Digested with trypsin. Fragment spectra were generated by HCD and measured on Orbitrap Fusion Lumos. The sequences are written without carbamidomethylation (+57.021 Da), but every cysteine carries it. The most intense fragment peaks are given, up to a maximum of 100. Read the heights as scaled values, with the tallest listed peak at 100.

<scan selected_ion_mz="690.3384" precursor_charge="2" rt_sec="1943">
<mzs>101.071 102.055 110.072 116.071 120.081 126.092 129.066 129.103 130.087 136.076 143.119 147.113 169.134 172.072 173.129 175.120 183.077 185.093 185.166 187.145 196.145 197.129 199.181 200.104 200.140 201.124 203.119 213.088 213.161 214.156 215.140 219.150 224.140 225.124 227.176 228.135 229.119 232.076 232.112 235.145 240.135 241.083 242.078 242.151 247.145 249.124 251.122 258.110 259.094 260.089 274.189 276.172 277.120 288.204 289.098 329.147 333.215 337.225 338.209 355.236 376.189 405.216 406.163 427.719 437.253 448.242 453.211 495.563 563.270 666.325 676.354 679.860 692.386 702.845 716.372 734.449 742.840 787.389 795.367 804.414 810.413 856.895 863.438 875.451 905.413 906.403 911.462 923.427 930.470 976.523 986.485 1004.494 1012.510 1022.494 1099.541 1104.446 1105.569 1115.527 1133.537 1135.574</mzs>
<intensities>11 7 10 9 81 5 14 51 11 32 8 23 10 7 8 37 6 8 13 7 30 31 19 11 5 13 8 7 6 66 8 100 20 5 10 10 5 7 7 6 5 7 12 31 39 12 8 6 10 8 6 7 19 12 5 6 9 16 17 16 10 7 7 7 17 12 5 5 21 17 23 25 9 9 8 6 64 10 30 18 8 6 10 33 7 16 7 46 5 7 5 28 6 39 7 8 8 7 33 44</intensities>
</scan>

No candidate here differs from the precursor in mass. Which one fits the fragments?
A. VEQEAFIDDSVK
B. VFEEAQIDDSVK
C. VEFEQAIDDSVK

Option B.

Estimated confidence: 99%
Peak labels: 101.071 (imm Q), 102.055 (imm E), 120.081 (imm F), 129.103 (y1-H2O), 130.087 (y1-NH3), 147.113 (y1), 219.150 (a2), 247.145 (b2), 329.147 (internal-EAQ), 333.215 (y3), 376.189 (b3), 406.163 (internal-FEE), 448.242 (y4), 563.270 (y5), 676.354 (y6), 787.389 (y7-NH3), 804.414 (y7), 875.451 (y8), 986.485 (y9-H2O), 1004.494 (y9), 1115.527 (y10-H2O), 1133.537 (y10)
Looks chimeric with: QILVQENDYVR (2+), giving 175.120 (y1), 242.151 (b2), 274.189 (y2), 355.236 (b3), 437.253 (y3), 666.325 (y5), 795.367 (y6), 923.427 (y7), 1022.494 (y8), 1135.574 (y9)